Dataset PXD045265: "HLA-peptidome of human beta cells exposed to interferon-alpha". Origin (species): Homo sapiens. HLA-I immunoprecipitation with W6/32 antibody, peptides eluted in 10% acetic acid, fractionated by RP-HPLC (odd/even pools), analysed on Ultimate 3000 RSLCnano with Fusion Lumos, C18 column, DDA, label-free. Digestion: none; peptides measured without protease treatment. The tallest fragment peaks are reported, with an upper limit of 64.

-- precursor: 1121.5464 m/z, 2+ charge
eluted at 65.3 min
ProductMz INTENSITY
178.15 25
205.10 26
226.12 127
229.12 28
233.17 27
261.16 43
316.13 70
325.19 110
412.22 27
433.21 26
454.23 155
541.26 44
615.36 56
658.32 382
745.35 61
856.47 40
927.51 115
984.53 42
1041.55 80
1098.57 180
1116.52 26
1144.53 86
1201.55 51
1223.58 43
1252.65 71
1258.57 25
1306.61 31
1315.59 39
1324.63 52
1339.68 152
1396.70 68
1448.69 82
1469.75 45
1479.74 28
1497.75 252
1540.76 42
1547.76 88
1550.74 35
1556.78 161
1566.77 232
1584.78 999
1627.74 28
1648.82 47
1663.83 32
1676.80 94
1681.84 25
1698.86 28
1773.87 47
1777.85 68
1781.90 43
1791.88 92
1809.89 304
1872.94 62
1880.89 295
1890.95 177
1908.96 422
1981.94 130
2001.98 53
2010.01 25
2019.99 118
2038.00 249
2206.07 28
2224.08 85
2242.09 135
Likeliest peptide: LFTPRGPSAGGGPGSGTSPQVEW, probability 0.99
Modifications: none
Chemical formula: C99H148N28O32
Calculated monoisotopic mass: 2241.0814 Da
Error: -1.4 ppm
Matched intensity: 86%
Bond coverage: 17 of 22
Protein's organism: Homo sapiens
Observed mass: 2241.078 Da
Fragment assignments: [(205.10, "y1"), (226.12, "internal PQ"), (229.12, "internal VE"), (233.17, "a2"), (261.16, "b2"), (316.13, "y2-H2O"), (325.19, "internal PQV"), (412.22, "internal SPQV"), (433.21, "y3"), (454.23, "internal PQVE"), (615.36, "b5"), (658.32, "y5"), (745.35, "y6"), (856.47, "b8"), (927.51, "b9"), (984.53, "b10"), (1041.55, "b11"), (1098.57, "b12"), (1144.53, "y11"), (1201.55, "y12"), (1252.65, "b14"), (1258.57, "y13"), (1315.59, "y14"), (1339.68, "b15"), (1396.70, "b16"), (1469.75, "a17"), (1479.74, "b17-H2O"), (1497.75, "b17"), (1556.78, "a18"), (1566.77, "b18-H2O"), (1584.78, "b18"), (1627.74, "y18"), (1663.83, "b19-H2O"), (1681.84, "b19"), (1781.90, "a20"), (1791.88, "b20-H2O"), (1809.89, "b20"), (1880.89, "y20"), (1890.95, "b21-H2O"), (1908.96, "b21"), (1981.94, "y21"), (2010.01, "a22"), (2019.99, "b22-H2O"), (2038.00, "b22"), (2242.09, "precursor")]